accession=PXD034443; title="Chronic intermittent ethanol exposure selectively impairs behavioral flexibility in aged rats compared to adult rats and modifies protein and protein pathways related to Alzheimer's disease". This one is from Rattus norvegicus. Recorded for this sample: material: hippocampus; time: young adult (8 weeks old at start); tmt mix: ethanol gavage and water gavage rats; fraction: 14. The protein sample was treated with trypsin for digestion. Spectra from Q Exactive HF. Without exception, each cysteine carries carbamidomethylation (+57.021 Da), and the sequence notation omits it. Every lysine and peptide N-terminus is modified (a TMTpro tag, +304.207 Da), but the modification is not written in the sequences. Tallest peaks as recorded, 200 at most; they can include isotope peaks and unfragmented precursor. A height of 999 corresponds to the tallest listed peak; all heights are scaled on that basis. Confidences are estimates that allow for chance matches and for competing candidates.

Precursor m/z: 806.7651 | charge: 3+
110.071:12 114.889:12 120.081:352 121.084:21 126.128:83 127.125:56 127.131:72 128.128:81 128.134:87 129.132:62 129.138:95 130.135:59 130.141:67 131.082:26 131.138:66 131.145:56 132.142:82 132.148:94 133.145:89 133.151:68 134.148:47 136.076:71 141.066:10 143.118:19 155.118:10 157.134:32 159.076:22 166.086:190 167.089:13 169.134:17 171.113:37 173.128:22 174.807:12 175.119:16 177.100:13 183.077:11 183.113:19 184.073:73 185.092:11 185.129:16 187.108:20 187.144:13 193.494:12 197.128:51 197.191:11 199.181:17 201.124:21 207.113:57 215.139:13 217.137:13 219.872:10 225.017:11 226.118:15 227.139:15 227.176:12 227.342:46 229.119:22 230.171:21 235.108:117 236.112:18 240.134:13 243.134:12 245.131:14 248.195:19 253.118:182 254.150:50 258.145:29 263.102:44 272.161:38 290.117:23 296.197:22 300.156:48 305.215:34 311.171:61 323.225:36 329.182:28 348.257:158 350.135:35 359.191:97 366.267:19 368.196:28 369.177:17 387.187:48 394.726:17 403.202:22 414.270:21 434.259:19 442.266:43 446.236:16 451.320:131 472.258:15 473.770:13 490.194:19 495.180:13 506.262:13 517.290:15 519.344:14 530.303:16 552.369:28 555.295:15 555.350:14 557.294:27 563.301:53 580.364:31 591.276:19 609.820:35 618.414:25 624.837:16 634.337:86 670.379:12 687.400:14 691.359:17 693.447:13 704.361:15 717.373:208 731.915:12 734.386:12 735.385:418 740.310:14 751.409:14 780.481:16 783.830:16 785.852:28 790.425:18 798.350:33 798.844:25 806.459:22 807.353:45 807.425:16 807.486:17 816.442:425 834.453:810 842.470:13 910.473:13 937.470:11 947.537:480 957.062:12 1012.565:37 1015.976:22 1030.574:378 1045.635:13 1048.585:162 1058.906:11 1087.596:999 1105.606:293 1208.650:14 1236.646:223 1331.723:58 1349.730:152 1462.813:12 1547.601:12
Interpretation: EEATVLTGMLIGLSAIDFSF
ID confidence: very high, 99%
Chemical formula: C104[13C]7H177N21[15N]2O34S
Precursor mass error: +0.4 ppm
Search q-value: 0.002
Observed mass: 2417.273 Da
Residues the ladder does not order: G12-F18
Assigned peaks:
120.08  immonium F
121.08  immonium F 13C
126.13  reporter
127.13  reporter
127.13  reporter
128.13  reporter
128.13  reporter
129.13  reporter
129.14  reporter
130.14  reporter
130.14  reporter
131.08  internal-TG-CO
131.14  reporter
131.15  reporter
132.14  reporter
132.15  reporter
133.15  reporter
133.15  reporter
134.15  reporter
141.07  internal-TG-H2O
143.12  internal-IG-CO
157.13  internal-AI-CO
159.08  internal-TG
166.09  y1
167.09  y1 13C
171.11  internal-IG
173.13  internal-TV-CO
183.11  internal-TV-H2O
185.13  internal-AI
187.14  internal-LT-CO
197.13  internal-LT-H2O
199.18  internal-LI-CO
201.12  internal-TV
215.14  internal-LT
217.14  internal-ML-CO
227.18  internal-LI
229.12  internal-ID
235.11  y2-H2O
236.11  y2-H2O 13C
240.13  internal-GLS-H2O
245.13  internal-ML
253.12  y2
254.15  internal-ATV-H2O
258.15  internal-GLS
263.10  internal-DF
272.16  internal-ATV
290.12  internal-TGM
300.16  internal-AID
305.22  whole tag
329.18  internal-GLSA
350.14  internal-DFS
387.19  internal-SAID
403.20  internal-LTGM
434.26  b1
563.30  b2
634.34  b3
717.37  b4-H2O
735.39  b4
806.46  a5
816.44  b5-H2O
834.45  b5
947.54  b6
1030.57  b7-H2O
1048.59  b7
1087.60  b8-H2O
1105.61  b8
1208.65  a9
1236.65  b9
1331.72  b10-H2O
1349.73  b10
1462.81  b11